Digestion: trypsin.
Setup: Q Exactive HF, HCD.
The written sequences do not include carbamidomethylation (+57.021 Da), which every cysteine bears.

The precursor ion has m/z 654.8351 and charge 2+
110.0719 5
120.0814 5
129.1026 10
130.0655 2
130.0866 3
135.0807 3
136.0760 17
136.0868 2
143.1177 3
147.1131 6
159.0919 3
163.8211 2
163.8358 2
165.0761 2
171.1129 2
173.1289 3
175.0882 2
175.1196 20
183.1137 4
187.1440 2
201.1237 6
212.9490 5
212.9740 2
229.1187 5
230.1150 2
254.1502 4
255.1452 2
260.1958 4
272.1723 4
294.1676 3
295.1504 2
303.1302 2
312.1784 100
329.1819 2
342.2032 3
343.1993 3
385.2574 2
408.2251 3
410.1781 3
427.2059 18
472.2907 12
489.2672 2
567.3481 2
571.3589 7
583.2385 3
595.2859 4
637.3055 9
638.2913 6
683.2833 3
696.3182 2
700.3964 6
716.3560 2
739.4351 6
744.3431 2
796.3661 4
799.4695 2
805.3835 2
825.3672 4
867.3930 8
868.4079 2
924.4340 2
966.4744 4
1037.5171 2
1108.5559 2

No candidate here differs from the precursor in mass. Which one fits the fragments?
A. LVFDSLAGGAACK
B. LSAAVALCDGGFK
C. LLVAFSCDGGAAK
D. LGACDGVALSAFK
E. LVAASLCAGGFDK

Answer: B, LSAAVALCDGGFK. b and y ions matched in the spectrum: 1 for A, 9 for B, 1 for C, 3 for D and 2 for E.

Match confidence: 99%
Peak identities: 147.11 = y1+, 408.23 = y4+, 683.28 = y6+, 796.37 = y7+, 966.47 = y9+, 1037.52 = y10+, 1108.56 = y11+, 201.12 = b2+, 343.20 = b4+, 129.10 = y1-H2O+, 130.09 = y1-NH3+, 183.11 = b2-H2O+, 254.15 = b3-H2O+, 173.13 = a2+, 120.08 = immonium F